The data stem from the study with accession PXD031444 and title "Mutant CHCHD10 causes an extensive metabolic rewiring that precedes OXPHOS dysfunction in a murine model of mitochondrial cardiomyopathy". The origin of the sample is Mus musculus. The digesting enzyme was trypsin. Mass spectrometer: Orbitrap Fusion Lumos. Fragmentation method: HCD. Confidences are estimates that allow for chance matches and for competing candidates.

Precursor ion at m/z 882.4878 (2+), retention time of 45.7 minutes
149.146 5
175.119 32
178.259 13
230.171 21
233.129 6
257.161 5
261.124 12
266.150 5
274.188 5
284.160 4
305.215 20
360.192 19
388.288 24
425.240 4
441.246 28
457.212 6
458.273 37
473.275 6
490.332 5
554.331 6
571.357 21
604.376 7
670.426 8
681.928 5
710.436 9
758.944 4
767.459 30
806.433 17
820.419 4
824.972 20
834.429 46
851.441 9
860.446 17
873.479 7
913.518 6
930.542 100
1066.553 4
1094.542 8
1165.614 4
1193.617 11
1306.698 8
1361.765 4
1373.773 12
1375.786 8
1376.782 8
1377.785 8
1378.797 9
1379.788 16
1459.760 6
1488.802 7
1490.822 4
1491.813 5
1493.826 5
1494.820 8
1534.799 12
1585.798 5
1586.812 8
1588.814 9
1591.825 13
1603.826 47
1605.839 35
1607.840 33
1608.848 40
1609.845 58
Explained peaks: {"175.119": "y1", "233.129": "int. PY-CO", "257.161": "y2-NH3", "261.124": "int. PY", "266.150": "int. PSV-H2O", "274.188": "y2", "284.160": "int. PSV", "305.215": "intact tag", "360.192": "int. PYV", "441.246": "y4-NH3", "458.273": "y4", "473.275": "int. PYVL", "490.332": "int. GK[+304.2071]", "554.331": "y5-NH3", "571.357": "y5", "604.376": "int. NGK[+304.2071]", "670.426": "y6", "681.928": "y9^2", "710.436": "y10^2", "758.944": "y11-NH3^2", "767.459": "y11^2", "806.433": "a5", "824.972": "y12^2", "834.429": "b5", "873.479": "precursor-H2O^2", "913.518": "y8-NH3", "930.542": "y8", "1066.553": "a7", "1094.542": "b7", "1165.614": "a8", "1193.617": "b8", "1306.698": "b9"}
Peptide matches:
1. DDNGK[+304.2071]PYVLPSVR [99%]
PTMs: a TMTpro tag on K5
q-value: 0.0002
From protein: Aspartate aminotransferase, mitochondrial (Got2, P05202)
Protein positions: 69-81
Order not shown by the fragments: P6-Y7, P10-S11